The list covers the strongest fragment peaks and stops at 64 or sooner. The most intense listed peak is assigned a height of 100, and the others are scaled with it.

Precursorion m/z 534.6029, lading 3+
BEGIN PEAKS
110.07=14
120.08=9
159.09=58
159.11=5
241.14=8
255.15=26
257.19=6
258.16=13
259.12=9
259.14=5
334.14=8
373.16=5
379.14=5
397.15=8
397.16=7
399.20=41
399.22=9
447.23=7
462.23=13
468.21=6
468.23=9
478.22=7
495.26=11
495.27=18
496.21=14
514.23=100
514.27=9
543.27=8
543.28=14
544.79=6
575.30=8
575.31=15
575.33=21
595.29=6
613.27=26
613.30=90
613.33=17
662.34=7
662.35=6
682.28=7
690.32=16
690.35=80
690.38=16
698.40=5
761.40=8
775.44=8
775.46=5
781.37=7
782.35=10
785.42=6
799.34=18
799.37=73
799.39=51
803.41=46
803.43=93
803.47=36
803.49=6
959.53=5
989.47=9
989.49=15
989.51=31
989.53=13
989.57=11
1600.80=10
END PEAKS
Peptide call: DLKGEFIWVDGSHV
Estimated probability: 99%
Modifications: none; Formula: C74H108N18O22; Theoretical neutral mass: 1600.7886 Da; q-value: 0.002; Taxon: Homo sapiens; Precursor neutral mass: 1600.787 Da; Order taken from the database: D1-E5, G11-S12, H13-V14
Identified fragments:
255.15  y2
399.20  y4
514.23  y5
613.30  y6
799.37  y7
543.28  b5
690.35  b6
803.43  b7
989.51  b8
495.26  b8(2+)
544.79  b9(2+)
496.21  y5-H2O
595.29  y6-H2O
781.37  y7-H2O
785.42  b7-H2O
662.35  a6
775.44  a7
334.14  internal-GEF
397.15  internal-DGSH
447.23  internal-GEFI
462.23  internal-KGEF
514.27  internal-IWVD
110.07  imm. H
120.08  imm. F
159.09  imm. W

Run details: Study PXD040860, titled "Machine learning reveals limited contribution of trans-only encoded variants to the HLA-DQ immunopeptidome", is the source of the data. The sample analysed here came from Homo sapiens. Experimental condition: run type: fraction series; strain: IHW09004; material: HLA-homozygous B lymphoblastoid cells; medium: RPMI with 15% fetal bovine serum and sodium pyruvate; extract: HLA-DQ-bound peptides (SPVL3 antibody affinity eluate); fraction: RP-HPLC fraction 23. The peptides were measured without protease digestion. Tandem mass spectra were obtained on TripleTOF 5600.